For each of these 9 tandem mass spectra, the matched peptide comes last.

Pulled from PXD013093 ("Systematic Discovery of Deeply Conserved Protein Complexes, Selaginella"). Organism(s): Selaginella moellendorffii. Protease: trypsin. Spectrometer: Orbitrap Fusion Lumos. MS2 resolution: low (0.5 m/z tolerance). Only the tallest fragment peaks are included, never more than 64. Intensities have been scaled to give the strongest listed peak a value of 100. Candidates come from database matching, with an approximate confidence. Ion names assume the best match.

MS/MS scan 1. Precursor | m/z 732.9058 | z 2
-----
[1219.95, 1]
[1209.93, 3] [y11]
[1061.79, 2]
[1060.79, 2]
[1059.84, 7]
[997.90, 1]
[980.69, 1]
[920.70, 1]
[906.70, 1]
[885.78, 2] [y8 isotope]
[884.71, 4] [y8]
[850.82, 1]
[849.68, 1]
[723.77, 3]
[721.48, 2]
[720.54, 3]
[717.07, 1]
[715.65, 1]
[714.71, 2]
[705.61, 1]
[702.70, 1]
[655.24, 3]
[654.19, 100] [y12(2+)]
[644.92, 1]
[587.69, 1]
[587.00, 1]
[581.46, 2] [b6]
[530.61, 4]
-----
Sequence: SAPPDLPSLLLDAR (prob. 90%)

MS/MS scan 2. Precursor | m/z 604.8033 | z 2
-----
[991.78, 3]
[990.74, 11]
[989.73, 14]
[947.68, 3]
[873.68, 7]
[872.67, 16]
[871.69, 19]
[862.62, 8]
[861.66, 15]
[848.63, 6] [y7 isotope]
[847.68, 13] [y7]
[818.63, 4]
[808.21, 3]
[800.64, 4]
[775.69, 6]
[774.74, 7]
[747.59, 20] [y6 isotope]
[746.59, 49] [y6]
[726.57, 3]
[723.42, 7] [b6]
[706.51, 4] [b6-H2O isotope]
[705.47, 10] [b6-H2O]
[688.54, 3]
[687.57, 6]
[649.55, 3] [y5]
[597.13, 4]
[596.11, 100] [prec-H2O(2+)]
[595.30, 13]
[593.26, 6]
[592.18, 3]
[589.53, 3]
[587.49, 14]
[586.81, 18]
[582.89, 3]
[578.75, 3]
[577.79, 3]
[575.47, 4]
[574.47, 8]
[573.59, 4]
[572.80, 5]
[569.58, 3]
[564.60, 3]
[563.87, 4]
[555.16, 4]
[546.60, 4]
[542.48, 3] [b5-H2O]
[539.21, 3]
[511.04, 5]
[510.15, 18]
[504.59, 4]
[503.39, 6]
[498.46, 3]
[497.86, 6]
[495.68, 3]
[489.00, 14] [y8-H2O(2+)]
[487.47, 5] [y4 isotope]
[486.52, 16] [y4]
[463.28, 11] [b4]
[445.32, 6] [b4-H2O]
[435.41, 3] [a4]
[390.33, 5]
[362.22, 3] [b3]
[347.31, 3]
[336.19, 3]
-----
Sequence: VDM(ox)TPYPTLR (prob. 99%)

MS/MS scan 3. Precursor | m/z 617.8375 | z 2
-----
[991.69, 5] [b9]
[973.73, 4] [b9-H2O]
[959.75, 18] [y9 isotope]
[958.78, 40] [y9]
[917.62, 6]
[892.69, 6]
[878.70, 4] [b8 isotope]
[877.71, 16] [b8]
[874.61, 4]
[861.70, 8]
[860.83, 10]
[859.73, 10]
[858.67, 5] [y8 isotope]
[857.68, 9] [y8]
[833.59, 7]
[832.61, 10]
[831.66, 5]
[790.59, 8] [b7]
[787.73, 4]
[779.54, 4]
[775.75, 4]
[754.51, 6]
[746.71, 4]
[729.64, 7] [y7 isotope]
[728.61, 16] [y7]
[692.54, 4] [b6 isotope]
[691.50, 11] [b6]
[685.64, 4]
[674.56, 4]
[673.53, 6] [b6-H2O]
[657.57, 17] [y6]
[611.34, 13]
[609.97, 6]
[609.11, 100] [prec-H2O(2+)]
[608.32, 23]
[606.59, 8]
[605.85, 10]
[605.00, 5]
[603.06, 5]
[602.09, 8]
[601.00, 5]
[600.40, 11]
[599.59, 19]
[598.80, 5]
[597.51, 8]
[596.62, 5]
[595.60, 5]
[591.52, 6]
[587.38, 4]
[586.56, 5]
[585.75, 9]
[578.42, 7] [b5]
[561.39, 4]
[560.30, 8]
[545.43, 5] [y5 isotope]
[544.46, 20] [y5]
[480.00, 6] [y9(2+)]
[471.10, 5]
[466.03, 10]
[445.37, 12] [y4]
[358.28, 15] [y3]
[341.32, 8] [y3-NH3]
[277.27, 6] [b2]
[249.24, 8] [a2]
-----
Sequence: YLTEAIVSNPK (prob. 99%)
Protein match: STI1 domain-containing protein (SELMODRAFT_99680, D8RQX3)

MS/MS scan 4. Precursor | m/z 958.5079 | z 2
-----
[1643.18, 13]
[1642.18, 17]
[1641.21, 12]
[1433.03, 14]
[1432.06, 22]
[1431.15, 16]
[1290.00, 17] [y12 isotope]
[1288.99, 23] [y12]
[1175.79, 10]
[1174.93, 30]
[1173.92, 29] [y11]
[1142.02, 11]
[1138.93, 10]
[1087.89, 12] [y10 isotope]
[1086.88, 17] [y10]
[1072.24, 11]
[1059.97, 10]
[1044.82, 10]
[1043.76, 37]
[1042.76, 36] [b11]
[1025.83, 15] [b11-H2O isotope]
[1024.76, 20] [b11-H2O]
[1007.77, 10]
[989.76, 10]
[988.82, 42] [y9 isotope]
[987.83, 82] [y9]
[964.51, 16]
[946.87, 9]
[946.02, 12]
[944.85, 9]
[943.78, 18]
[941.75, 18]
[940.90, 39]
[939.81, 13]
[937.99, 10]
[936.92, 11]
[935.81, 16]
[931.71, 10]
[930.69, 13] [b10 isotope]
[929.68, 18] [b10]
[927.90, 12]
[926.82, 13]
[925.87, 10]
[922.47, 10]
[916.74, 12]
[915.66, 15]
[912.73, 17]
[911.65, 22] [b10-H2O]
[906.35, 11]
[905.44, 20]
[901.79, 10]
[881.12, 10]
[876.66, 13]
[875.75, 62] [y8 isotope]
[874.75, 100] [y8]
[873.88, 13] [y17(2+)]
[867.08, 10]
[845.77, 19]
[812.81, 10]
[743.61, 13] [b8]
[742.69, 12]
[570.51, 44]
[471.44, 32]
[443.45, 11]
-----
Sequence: VAAGESLDSVLPDAFAVVR (prob. 90%)
Protein match: Protein translocase subunit SecA (SELMODRAFT_160951, D8T4L7)

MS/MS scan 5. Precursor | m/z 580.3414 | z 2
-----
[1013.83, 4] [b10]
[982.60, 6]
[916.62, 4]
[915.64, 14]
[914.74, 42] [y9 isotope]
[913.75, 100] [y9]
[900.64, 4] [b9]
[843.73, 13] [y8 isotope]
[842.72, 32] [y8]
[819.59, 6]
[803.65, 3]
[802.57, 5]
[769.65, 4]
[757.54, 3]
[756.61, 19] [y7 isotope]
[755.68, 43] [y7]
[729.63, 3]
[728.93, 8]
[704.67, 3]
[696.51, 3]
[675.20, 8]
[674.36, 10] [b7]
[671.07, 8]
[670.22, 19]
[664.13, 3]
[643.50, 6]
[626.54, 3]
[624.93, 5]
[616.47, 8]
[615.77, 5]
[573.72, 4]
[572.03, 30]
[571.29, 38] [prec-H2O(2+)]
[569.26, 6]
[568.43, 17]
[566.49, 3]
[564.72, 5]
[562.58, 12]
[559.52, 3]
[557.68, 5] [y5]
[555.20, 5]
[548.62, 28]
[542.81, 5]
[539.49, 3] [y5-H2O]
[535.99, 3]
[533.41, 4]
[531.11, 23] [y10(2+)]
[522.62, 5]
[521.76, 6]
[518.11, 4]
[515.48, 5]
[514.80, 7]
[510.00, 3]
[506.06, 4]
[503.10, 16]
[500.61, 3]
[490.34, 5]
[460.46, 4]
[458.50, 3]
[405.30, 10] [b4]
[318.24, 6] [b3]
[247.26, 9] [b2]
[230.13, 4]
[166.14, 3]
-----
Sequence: VM(ox)ASPTALLLK (prob. 99%)

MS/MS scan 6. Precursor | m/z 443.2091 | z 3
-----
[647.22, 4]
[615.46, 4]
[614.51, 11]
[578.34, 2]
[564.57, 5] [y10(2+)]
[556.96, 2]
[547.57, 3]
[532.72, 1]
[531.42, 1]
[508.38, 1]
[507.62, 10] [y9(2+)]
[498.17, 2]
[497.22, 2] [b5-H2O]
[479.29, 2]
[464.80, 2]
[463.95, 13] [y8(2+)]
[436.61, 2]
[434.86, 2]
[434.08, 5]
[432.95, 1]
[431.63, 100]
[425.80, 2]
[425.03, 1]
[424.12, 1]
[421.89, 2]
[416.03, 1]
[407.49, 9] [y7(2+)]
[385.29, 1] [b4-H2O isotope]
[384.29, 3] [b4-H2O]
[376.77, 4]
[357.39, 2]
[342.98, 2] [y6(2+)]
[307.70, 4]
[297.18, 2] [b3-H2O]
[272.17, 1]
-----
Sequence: EANSLEAEEHAK (prob. 90%)

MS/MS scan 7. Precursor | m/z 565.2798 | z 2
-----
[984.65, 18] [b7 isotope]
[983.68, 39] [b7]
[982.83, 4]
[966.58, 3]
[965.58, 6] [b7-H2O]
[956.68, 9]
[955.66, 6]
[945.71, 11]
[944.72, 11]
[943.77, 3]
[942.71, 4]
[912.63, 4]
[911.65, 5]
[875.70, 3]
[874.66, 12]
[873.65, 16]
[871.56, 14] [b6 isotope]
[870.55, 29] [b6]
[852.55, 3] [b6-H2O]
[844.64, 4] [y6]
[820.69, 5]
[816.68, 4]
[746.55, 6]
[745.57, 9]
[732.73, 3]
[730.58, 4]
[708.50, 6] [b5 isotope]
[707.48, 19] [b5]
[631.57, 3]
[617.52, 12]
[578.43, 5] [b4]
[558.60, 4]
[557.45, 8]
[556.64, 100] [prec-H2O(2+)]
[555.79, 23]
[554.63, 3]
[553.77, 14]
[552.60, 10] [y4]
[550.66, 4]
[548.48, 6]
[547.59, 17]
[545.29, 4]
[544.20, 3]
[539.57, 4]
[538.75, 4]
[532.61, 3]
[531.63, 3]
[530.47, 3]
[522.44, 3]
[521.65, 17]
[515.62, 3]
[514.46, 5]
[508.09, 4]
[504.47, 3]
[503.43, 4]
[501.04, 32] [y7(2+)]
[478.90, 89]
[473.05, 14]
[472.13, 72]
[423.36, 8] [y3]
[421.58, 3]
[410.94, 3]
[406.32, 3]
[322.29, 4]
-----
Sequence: ERYEEYIK (prob. 98%)

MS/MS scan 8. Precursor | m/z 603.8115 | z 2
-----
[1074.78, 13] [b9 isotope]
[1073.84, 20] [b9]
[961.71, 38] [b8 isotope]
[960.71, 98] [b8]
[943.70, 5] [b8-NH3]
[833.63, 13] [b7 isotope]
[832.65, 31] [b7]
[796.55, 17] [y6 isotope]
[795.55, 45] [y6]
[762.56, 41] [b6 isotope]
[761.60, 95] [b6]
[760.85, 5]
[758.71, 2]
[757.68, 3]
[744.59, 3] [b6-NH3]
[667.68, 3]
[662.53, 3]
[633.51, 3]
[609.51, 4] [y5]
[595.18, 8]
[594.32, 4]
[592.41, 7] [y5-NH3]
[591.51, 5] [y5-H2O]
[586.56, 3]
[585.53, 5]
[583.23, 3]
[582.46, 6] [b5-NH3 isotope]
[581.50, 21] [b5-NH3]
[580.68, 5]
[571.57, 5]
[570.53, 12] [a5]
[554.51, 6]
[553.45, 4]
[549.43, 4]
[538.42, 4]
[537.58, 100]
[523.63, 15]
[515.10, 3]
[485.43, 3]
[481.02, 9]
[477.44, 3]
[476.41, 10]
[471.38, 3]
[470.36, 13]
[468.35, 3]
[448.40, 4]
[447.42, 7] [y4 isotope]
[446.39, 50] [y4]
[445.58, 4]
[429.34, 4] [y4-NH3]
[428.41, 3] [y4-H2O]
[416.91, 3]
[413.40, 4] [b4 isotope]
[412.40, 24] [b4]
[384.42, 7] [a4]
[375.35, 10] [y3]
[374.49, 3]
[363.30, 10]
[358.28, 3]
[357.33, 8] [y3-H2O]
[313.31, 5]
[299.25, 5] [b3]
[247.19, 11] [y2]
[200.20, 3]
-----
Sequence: IQGIWYAQLD (prob. 99%)

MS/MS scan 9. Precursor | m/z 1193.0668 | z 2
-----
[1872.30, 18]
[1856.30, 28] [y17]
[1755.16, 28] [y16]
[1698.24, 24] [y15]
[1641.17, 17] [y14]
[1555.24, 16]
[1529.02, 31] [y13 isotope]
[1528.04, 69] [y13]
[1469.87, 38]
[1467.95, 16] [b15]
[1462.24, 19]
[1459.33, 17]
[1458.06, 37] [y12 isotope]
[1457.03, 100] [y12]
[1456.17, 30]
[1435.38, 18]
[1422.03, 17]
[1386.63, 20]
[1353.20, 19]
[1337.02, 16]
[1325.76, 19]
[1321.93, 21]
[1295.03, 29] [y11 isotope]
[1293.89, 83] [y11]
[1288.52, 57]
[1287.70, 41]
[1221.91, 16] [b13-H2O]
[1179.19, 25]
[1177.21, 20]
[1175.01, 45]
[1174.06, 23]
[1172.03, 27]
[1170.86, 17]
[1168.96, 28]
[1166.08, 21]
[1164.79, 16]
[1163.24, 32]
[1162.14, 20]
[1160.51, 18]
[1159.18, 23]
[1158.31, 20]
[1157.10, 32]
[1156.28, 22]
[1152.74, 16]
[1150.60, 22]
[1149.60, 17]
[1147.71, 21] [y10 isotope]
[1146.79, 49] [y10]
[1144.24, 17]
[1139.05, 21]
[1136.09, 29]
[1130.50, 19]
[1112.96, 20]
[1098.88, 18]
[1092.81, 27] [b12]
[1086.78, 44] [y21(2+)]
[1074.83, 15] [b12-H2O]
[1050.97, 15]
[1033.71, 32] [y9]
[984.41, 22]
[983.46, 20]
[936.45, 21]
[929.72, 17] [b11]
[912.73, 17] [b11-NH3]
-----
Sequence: NVGAGMTGGLAYFLDEDDTLTPK (prob. 99%)